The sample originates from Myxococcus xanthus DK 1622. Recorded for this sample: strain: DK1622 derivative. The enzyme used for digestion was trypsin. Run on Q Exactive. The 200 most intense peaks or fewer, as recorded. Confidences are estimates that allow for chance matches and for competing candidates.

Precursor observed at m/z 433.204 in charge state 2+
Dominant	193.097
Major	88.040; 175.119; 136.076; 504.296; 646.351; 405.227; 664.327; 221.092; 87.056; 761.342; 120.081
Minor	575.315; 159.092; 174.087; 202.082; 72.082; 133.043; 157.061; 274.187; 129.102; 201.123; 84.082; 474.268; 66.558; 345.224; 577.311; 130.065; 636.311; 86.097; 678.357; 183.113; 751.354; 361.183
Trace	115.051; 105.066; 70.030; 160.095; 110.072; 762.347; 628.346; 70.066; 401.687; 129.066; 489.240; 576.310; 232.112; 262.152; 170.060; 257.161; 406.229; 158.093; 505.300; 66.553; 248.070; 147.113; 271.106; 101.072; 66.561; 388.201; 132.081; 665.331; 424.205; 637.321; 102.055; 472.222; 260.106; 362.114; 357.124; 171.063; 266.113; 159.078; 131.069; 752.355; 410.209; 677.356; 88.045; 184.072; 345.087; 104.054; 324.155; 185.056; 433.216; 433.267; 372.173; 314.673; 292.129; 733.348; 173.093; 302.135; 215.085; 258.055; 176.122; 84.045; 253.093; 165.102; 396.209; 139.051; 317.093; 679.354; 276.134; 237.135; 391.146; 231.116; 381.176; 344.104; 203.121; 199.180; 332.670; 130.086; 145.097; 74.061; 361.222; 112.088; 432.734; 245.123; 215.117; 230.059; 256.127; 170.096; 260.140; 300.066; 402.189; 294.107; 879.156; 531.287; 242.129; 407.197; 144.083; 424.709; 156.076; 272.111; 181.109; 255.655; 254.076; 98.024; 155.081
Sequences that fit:
* NSC(cam)VMVR: high
Mods: carbamidomethylation on C3
Matched intensity: 31%
Cleavages seen: 6 of 6
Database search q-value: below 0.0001
Source protein: Proline--tRNA ligase (proS, Q1CXV1)
Residues: 365-371
What each peak is: 72.082 V immonium; 87.056 a1; 104.054 M immonium; 112.088 R-NH3 immonium; 133.043 C(cam) immonium; 158.093 y1-NH3; 174.087 a2; 175.119 y1; 176.122 y1 M+1; 184.072 b2-H2O; 185.056 b2-NH3; 202.082 b2; 257.161 y2-NH3; 274.187 y2; 324.155 y5-NH3^2+; 332.670 y5^2+; 344.104 b3-H2O; 345.087 b3-NH3; 362.114 b3; 388.201 y3-NH3; 391.146 C(cam)VM internal; 405.227 y3; 406.229 y3 M+1; 504.296 y4; 505.300 y4 M+1; 664.327 y5; 665.331 y5 M+1; 733.348 y6-H2O; 751.354 y6; 752.355 y6 M+1
Probably co-isolated: GYATEAVR (2+), giving 221.092 b2; 292.129 b3; 345.224 y3; 474.268 y4; 575.315 y5; 646.351 y6